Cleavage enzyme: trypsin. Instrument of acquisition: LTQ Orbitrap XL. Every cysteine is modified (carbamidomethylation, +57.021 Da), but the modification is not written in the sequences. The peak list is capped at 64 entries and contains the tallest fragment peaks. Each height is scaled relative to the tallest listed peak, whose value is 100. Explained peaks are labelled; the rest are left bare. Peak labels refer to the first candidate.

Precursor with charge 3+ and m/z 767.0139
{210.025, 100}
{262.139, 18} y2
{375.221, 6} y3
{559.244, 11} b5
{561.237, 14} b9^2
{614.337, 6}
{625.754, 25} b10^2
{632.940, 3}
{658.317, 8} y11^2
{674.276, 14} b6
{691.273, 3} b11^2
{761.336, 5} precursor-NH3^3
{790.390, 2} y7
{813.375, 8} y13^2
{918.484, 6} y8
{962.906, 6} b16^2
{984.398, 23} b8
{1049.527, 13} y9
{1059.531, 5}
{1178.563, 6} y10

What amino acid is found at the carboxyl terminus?
Lysine, K.

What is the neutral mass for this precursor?
First m/z − 1.00728, then × 3: 2298.020 Da.

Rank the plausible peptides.
TREGN(deam)DFYHEMKDSNVLDK (good)

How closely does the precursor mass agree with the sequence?
The expected m/z is 767.0147, making the error -1.0 ppm.